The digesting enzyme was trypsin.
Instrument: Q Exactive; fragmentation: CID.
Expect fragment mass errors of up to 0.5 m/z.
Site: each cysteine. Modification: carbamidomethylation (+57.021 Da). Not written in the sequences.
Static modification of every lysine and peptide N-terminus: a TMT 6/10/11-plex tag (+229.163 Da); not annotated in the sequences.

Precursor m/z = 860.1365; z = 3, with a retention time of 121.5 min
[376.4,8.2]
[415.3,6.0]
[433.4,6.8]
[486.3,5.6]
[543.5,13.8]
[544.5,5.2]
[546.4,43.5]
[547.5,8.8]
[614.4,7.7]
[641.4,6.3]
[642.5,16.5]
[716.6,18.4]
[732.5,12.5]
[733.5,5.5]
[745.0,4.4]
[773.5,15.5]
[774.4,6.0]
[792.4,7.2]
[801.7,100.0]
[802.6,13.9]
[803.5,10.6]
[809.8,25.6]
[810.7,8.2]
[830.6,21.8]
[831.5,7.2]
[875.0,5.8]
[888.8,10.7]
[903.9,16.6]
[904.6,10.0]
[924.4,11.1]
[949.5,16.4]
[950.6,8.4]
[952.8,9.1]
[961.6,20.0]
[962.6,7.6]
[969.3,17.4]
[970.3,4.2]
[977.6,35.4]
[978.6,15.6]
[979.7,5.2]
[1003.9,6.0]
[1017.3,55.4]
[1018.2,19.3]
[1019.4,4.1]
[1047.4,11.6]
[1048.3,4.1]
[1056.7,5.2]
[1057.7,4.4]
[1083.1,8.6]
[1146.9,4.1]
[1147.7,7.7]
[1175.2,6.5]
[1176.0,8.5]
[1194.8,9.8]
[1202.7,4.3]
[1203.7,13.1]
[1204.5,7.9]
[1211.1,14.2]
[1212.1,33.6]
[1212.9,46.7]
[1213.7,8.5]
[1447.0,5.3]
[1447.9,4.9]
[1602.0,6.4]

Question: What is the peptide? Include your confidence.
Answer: GQAGVMGFP(ox)GP(ox)KGTAGEP(ox)GK (very likely)

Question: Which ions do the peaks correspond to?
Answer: y1 376.4, y2 433.4, b3 486.3, b4 543.5, b4 iso1 544.5, y3 546.4, y3 iso1 547.5, a5 614.4, b5 642.5, y10++ 716.6, y5 732.5, y5 iso1 733.5, y11++ 745.0, b6 773.5, b6 iso1 774.4, y12++ 801.7, y6 803.5, b12++ 809.8, b7 830.6, b7 iso1 831.5, y13++ 875.0, b14++ 888.8, y14++ 903.9, y7 904.6, b15++ 924.4, a8 949.5, b16++ 952.8, y8 961.6, y8 iso1 962.6, y15++ 969.3, b8 977.6, b8 iso1 978.6, b17++ 1017.3, y17++ 1047.4, y19++ 1146.9, b10 1147.7, y12 1602.0

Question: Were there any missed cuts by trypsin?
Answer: The missed-cleavage count is 1, with no cut after K12.

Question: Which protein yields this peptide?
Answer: Collagen alpha-1(I) chain (Col1a1, P11087), residues 564 to 583.